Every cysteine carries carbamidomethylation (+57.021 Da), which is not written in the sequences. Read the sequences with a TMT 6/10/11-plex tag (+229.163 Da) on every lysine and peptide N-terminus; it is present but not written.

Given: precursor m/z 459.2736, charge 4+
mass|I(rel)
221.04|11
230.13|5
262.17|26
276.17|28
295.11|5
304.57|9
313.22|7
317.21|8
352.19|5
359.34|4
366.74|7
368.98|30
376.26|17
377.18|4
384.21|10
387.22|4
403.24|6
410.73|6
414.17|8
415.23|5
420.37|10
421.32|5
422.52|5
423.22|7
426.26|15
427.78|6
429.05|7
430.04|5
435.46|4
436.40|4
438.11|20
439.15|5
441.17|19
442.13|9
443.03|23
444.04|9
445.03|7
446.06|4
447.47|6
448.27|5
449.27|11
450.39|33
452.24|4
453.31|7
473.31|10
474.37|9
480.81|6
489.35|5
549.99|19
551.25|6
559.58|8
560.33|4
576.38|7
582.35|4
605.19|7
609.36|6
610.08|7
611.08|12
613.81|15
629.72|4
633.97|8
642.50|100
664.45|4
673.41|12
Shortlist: {"SPHGQTRPPASLK": "almost certain"}
Modified residues: only the fixed ones | Chemical formula: C75[13C]8H138N22[15N]2O22 | Calculated monoisotopic mass: 1833.0627 Da | Share of listed intensity explained: 38% | Protein match: Protein ECT2 (ECT2, Q9H8V3) | Location: 716-728 | Precursor neutral mass: 1833.065 Da | Order not fixed by the main ion series: T6-A10
Explained peaks: 642.50: y10^2; 368.98: b5^2; 276.17: b3^2; 549.99: y8^2; 376.26: y1; 613.81: y9^2; 673.41: b11^2; 317.21: b1; 414.17: b2; 576.38: y3; 551.25: b3; 489.35: y2; 377.18: y1 iso1

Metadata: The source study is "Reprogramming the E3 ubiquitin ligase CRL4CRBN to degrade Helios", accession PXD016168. The analysed material came from Homo sapiens. Recorded for this sample: run type: fraction series; strain: Jurkat; material: cells; health: T-cell acute lymphoblastic leukemia cell line; time: 4 hours; tmt channels: vehicle (DMSO) x3, ALV1 1 µM, ALV2 1 µM; fraction: 7. Protease used: trypsin. Fragmentation was carried out by CID, with Orbitrap Fusion Lumos as the instrument. Fragment m/z values are accurate only to about 0.5.